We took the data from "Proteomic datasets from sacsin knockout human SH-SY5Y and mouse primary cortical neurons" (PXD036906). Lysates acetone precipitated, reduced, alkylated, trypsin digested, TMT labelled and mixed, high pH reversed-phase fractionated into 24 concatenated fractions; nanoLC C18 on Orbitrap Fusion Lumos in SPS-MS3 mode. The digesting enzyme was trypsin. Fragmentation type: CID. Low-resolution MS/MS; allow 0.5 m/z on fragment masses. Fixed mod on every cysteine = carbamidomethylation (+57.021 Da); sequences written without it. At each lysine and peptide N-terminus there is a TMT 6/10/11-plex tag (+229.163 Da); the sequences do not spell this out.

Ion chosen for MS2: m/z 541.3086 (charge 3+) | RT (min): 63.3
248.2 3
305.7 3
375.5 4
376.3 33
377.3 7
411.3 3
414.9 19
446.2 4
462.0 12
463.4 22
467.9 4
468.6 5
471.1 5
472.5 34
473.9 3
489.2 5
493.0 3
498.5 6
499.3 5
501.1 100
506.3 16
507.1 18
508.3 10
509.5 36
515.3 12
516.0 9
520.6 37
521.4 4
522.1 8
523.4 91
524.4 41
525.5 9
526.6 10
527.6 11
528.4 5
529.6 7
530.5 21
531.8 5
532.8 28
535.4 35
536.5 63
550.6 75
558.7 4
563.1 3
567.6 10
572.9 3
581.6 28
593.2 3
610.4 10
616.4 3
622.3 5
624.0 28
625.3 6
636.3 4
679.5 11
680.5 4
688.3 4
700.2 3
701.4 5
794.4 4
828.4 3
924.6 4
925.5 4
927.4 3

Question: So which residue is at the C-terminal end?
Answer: Lysine (K).

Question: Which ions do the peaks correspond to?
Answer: 376.3 y1 +K, 523.4 y2 +F, 622.3 y3 +V, 679.5 y4 +G, 794.4 y5 +D, 462.0 y6++ +Q, 828.4 b5, 414.9 b5++, 472.5 b6++ +D, 501.1 b7++ +G, 550.6 b8++ +V, 624.0 b9++ +F, 506.3 y2-NH3, 463.4 b6-H2O++, 509.5 a3, 535.4 parent-H2O+++, 377.3 y1 M+1, 524.4 y2 M+1, 680.5 y4 M+1

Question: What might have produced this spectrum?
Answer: HGLYQDGVFK (98%)

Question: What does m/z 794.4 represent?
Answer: That's y5 at m/z 794.4, in other words the last 5 residues (DGVFK), charge 1+.